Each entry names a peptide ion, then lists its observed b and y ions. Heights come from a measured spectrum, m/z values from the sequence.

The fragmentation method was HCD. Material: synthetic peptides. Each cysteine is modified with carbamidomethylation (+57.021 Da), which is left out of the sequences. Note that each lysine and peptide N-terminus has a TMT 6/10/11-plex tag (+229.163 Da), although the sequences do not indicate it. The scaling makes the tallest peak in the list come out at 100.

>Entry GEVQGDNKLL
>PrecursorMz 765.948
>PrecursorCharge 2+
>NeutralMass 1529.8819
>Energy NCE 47
416.234;100 [b2]
287.192;28 [b1]
515.303;26 [b3]
815.410;21 [b6]
643.361;17 [b4]
716.487;9 [y4]
929.453;9 [b7]
602.444;6 [y3]
700.383;5 [b5]
888.535;4 [y6]
643.859;2 [b8²⁺]
831.514;1 [y5]
1016.594;1 [y7]

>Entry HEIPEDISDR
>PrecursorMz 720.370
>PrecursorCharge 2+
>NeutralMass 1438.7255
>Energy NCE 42
175.119;100 [y1]
496.272;77 [b2]
490.262;64 [y4]
367.229;36 [b1]
609.356;35 [b3]
831.384;22 [y7]
950.478;16 [b6]
605.289;12 [y5]
944.468;11 [y8]
377.178;7 [y3]
1073.511;6 [y9]
290.146;4 [y2]
475.743;3 [b6²⁺]
835.451;2 [b5]
734.332;1 [y6]

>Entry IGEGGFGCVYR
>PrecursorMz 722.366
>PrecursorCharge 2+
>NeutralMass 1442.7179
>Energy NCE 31
1101.478;100 [y10]
343.254;60 [b1]
175.119;49 [y1]
915.414;45 [y8]
529.318;37 [b3]
1007.482;33 [b8]
1106.550;33 [b9]
1269.614;31 [b10]
847.451;18 [b7]
790.430;16 [b6]
643.361;13 [b5]
1044.457;11 [y9]
400.276;5 [b2]
586.340;4 [b4]
858.393;4 [y7]
338.182;3 [y2]

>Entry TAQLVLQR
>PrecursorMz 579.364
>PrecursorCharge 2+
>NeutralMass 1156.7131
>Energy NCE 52
530.314;100 [b3]
175.119;70 [y1]
402.255;53 [b2]
331.218;35 [b1]
643.398;23 [b4]
303.178;9 [y2]
416.262;7 [y3]
515.330;4 [y4]
742.466;3 [b5]
628.414;2 [y5]
827.510;1 [y7]

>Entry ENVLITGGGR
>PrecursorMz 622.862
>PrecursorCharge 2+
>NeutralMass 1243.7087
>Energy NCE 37
685.408;100 [b4]
572.324;77 [b3]
886.510;46 [y9]
473.256;45 [b2]
798.492;43 [b5]
359.213;38 [b1]
673.399;34 [y7]
175.119;30 [y1]
447.231;21 [y5]
560.315;21 [y6]
772.468;16 [y8]
346.183;13 [y4]
899.540;13 [b6]
1013.583;7 [b8]
956.561;6 [b7]
289.162;4 [y3]
232.140;3 [y2]